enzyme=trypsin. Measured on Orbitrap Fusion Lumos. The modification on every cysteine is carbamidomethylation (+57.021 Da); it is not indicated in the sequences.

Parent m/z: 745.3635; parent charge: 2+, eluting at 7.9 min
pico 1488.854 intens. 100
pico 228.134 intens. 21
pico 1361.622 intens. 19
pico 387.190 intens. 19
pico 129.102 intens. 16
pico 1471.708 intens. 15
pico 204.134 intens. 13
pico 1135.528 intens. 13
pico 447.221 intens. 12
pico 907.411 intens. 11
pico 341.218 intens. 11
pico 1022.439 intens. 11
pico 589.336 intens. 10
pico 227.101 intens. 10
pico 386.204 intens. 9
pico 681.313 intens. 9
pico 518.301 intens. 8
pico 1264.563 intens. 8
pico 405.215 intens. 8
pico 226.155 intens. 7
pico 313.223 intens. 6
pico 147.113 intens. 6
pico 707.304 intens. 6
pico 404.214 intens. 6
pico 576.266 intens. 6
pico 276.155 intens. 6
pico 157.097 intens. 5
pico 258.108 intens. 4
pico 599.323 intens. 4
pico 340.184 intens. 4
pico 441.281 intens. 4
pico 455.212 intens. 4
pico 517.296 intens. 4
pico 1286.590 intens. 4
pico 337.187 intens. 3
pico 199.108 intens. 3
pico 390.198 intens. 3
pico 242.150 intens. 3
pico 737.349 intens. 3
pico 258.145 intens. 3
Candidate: KPELDSLMEGGEGK [0.99]
Modifications: none | Error: -0.4 ppm | Share of listed intensity explained: 37% | Bond coverage: 11 of 13 | Order taken from the database: S6-L7, G11-E12
Annotation:
pico 1488.854 intens. 100 (unassigned)
pico 228.134 intens. 21 (unassigned)
pico 1361.622 intens. 19 (y(13))
pico 387.190 intens. 19 (unassigned)
pico 129.102 intens. 16 (y(1)-18)
pico 1471.708 intens. 15 (unassigned)
pico 204.134 intens. 13 (y(2))
pico 1135.528 intens. 13 (y(11))
pico 447.221 intens. 12 (y(5))
pico 907.411 intens. 11 (y(9))
pico 341.218 intens. 11 (unassigned)
pico 1022.439 intens. 11 (y(10))
pico 589.336 intens. 10 (unassigned)
pico 227.101 intens. 10 (unassigned)
pico 386.204 intens. 9 (unassigned)
pico 681.313 intens. 9 (y(13)(2+))
pico 518.301 intens. 8 (unassigned)
pico 1264.563 intens. 8 (y(12))
pico 405.215 intens. 8 (unassigned)
pico 226.155 intens. 7 (b(2))
pico 313.223 intens. 6 (unassigned)
pico 147.113 intens. 6 (y(1))
pico 707.304 intens. 6 (y(7))
pico 404.214 intens. 6 (unassigned)
pico 576.266 intens. 6 (y(6))
pico 276.155 intens. 6 (unassigned)
pico 157.097 intens. 5 (unassigned)
pico 258.108 intens. 4 (unassigned)
pico 599.323 intens. 4 (unassigned)
pico 340.184 intens. 4 (int. PEL)
pico 441.281 intens. 4 (unassigned)
pico 455.212 intens. 4 (int. PELD)
pico 517.296 intens. 4 (unassigned)
pico 1286.590 intens. 4 (b(12))
pico 337.187 intens. 3 (b(3)-18)
pico 199.108 intens. 3 (unassigned)
pico 390.198 intens. 3 (y(4))
pico 242.150 intens. 3 (unassigned)
pico 737.349 intens. 3 (unassigned)
pico 258.145 intens. 3 (unassigned)